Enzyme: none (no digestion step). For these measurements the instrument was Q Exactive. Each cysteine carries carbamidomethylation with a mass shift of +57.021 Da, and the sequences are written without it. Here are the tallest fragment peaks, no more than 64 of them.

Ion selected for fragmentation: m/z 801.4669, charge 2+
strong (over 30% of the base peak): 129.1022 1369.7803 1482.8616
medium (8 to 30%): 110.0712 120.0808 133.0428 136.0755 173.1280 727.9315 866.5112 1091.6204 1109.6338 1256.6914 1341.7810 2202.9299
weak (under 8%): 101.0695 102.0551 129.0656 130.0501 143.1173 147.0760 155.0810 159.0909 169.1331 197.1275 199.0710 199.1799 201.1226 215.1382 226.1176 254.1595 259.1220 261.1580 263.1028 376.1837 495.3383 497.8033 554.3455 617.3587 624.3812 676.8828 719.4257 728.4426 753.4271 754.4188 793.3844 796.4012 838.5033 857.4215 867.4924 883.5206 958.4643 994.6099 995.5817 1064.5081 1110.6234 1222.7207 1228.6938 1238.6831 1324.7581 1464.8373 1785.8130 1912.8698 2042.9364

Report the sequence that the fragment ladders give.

Precursor: m/z 801.4669; charge: 2+; neutral mass: 1600.919 Da.

Series: b; read from: N-terminus; start: a proton (1.007):
b2 254.1595: +253.1522 = a gap, perhaps P + R
b4 495.3383: +241.1788 = a gap, perhaps K + L/I
b5 624.3812: +129.0429 = E
b6 753.4271: +129.0459 = E
b7 866.5112: +113.0841 = L/I
b8 994.6099: +128.0987 = K
b9 1109.6338: +115.0239 = D
b10 1256.6914: +147.0576 = F
b11 1369.7803: +113.0889 = L/I
b12 1482.8616: +113.0813 = L/I
Last b -> MH+ - H2O (whole peptide): 101.05 = T

What the steps support is [gap 253.1522][gap 241.1788]EELKDFLLT; they leave the rest open. Any L could be I.

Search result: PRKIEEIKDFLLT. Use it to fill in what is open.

PR weighs 253.154, for the gap of 253.1522.
KI weighs 241.179, for the gap of 241.1788.
Whole peptide: calculated 1600.919 Da, measured 1600.919.

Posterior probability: 0.99
Fragment annotation:
- 1482.86: b12
- 1369.78: b11
- 1341.78: a11
- 1256.69: b10
- 120.08: imm(F)
- 1109.63: b9
- 866.51: b7
- 1091.62: b9-H2O
- 753.43: b6
- 994.61: b8
- 1464.84: b12-H2O
- 376.18: int DFL
- 263.10: int DF
- 1228.69: a10
- 102.06: y1-H2O
- 497.80: b8++
- 624.38: b5
- 254.16: b2
- 495.34: b4
- 215.14: y2-H2O
- 1238.68: b10-H2O
- 676.88: b11-NH3++
- 261.16: int FL